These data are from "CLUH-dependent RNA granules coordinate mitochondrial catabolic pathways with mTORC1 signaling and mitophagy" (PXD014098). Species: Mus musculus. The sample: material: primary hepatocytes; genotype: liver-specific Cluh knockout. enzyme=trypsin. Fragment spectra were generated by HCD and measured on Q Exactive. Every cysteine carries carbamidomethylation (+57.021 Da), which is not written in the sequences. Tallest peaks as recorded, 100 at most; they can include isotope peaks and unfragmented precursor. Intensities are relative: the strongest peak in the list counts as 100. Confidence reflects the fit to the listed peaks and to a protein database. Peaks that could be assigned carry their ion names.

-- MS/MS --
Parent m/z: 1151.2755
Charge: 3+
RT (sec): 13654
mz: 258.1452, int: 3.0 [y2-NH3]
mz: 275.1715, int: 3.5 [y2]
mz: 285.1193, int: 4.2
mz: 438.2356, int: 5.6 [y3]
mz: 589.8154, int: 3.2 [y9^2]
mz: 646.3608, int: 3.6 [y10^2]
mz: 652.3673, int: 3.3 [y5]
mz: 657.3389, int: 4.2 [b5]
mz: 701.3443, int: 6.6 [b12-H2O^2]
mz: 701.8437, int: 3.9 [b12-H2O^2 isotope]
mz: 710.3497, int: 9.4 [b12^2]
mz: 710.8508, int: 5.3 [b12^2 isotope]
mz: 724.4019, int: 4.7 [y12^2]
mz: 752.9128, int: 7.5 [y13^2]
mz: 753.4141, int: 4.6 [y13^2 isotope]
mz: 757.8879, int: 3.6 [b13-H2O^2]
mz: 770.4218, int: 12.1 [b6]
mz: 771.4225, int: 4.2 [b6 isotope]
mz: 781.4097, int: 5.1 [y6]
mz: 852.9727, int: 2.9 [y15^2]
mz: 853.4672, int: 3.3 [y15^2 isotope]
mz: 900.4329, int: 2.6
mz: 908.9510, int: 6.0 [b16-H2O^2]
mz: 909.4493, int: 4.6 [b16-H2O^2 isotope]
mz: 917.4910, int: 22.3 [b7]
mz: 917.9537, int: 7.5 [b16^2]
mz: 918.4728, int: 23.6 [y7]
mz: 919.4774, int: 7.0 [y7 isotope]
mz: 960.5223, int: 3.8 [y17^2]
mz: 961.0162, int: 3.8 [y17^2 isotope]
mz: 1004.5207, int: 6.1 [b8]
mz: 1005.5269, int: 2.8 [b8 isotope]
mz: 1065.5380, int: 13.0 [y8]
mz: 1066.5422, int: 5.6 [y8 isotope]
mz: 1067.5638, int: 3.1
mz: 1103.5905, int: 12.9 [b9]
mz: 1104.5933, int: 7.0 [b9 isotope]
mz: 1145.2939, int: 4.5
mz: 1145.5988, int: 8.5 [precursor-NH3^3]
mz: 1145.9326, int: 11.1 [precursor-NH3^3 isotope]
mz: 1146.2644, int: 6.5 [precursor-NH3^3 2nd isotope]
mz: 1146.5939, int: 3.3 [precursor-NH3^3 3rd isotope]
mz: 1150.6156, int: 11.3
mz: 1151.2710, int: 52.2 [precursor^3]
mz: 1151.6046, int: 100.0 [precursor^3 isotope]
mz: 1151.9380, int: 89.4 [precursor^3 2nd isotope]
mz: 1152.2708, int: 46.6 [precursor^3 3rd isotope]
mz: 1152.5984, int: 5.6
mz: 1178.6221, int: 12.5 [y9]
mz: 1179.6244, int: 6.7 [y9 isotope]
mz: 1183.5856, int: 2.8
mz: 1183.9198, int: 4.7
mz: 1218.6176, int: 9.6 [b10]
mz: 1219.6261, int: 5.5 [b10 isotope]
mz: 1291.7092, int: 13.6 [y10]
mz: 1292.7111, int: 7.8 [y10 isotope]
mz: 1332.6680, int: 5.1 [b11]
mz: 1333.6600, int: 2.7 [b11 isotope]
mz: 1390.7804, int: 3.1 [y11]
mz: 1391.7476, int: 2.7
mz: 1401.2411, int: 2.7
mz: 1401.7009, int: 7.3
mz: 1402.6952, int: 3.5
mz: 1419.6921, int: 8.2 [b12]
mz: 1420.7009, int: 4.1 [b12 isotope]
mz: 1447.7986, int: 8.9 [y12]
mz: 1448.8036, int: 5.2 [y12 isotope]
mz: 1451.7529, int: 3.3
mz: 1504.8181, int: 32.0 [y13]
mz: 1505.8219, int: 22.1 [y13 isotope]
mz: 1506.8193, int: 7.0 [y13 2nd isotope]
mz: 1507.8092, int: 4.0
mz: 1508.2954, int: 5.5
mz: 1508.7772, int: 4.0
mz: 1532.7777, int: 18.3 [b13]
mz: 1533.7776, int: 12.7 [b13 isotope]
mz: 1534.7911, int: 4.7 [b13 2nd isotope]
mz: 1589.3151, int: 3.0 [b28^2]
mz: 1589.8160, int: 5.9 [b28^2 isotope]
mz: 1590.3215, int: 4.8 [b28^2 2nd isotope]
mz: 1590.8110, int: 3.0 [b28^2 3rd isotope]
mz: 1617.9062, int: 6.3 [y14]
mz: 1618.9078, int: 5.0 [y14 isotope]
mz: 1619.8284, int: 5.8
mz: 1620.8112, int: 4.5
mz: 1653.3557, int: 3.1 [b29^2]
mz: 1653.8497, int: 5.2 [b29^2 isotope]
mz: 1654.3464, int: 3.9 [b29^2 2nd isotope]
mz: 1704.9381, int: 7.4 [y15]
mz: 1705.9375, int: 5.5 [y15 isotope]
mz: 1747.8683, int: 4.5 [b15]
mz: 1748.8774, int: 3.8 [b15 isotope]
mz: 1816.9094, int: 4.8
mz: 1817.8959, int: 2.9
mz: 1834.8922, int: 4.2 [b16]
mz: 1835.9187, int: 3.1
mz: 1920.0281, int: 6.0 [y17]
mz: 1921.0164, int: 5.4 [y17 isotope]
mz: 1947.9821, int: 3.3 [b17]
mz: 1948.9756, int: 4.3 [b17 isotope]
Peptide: [-17.0265]-QFRELLFSVDNSISQSIGGVILFHETLYQK
Confidence: very likely
Calculated mass: 3450.7824 Da | Intensity explained: 90% | Bond coverage: 23 of 29 | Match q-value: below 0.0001 | From protein: Fructose-bisphosphate aldolase B (Aldob, Q91Y97) | Position in protein: 58-87 | Residues whose order the peaks leave open: Q1-L5, S14-Q15, T26-L27